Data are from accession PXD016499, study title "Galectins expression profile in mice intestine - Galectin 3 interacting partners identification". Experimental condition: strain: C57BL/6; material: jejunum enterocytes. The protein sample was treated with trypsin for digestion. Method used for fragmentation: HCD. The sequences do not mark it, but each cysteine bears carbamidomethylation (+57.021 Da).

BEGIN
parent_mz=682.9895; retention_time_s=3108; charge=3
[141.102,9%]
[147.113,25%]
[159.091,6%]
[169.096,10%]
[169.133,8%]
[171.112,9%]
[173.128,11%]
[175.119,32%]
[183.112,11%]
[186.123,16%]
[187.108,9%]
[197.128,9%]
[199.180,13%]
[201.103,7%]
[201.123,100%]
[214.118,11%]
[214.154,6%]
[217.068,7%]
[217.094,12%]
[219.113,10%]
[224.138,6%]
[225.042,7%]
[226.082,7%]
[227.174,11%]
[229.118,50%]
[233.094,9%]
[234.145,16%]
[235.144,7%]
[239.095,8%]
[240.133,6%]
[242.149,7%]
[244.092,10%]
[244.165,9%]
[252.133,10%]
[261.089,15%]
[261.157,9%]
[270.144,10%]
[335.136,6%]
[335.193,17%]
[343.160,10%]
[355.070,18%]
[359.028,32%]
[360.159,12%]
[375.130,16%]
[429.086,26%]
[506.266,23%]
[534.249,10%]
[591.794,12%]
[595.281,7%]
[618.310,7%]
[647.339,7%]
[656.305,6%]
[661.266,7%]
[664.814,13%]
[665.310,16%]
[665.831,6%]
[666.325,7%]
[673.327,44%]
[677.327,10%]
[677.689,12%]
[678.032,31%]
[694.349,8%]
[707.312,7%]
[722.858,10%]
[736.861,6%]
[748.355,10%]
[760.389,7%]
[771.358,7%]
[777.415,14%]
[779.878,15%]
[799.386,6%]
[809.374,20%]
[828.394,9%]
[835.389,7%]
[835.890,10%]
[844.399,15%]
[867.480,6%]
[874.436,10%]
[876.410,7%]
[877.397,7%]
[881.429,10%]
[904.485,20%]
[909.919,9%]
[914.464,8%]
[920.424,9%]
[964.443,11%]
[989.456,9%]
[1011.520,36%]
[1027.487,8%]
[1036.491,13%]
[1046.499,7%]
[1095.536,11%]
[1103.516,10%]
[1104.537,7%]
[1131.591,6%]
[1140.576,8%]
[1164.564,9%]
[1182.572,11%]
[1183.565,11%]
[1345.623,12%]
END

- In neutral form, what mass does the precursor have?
  Applying (m/z − 1.00728) × 3 yields 2045.947 Da.

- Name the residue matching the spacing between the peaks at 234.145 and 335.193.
  The residue mass of threonine (T) is 101.048, which matches the gap of 101.048.

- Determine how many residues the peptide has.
  18 amino acid residues.

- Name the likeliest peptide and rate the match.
  - DLMENVYGNPHSQNITSK (99%)

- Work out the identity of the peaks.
  201.12,a2
229.12,b2
673.33,y12 2+
1011.52,y9
147.11,y1
506.27,y9 2+
335.19,y3
665.31,y12-NH3 2+ iso1
375.13,int(MEN)
234.15,y2
779.88,y14 2+
844.40,y15 2+
777.42,y7
664.81,y12-NH3 2+
591.79,y11 2+
360.16,b3
1345.62,y12
1183.57,y11 iso1
1182.57,y11
722.86,y13 2+
677.33,parent-NH3 3+
343.16,int(ENV)
835.89,y15-NH3 2+
909.92,y16 2+
1164.56,y11-H2O
914.46,y8
771.36,y14-NH3 2+
760.39,y7-NH3
835.39,y15-H2O 2+
335.14,int(YGN)

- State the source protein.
  Molybdenum cofactor sulfurase (Mocos, Q14CH1), residues 71 to 88.

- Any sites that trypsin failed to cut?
  There are none.

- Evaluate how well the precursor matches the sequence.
  Theoretical m/z 682.9898; mass error -0.5 ppm.